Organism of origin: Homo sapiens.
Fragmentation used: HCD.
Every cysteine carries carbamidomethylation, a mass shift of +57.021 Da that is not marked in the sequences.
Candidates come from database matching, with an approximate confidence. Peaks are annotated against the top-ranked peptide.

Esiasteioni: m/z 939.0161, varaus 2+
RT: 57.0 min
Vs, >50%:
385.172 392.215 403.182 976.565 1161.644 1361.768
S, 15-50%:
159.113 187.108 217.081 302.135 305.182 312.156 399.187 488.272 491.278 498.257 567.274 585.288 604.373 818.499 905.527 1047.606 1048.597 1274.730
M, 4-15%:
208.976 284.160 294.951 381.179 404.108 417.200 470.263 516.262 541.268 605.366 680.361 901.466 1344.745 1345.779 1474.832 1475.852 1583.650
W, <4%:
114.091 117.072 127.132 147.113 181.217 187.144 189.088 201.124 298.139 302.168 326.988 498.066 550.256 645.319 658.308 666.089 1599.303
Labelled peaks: 147.113 is y1 +K | 305.182 is y3 +GT | 392.215 is y4 +S | 491.278 is y5 +V | 604.373 is y6 +L | 818.499 is y8 +TL | 905.527 is y9 +S | 976.565 is y10 +A | 1047.606 is y11 +A | 1161.644 is y12 +N | 1274.730 is y13 +L | 1361.768 is y14 +S | 1474.832 is y15 +I | 187.108 is b2 +SV | 302.135 is b3 +D | 403.182 is b4 +T | 516.262 is b5 +I | 901.466 is b9 | 1344.745 is y14-NH3 | 385.172 is b4-H2O | 498.257 is b5-H2O | 585.288 is b6-H2O | 159.113 is a2 | 488.272 is a5 | 189.088 is ST internal | 201.124 is IS internal | 217.081 is DT internal | 417.200 is DTIS internal
Proposed peptide: SVDTISLNAASTLLVSGTK
Est. probability: 99%
Modified residues: none
Taxon: Homo sapiens
Neutral mass: 1876.018 Da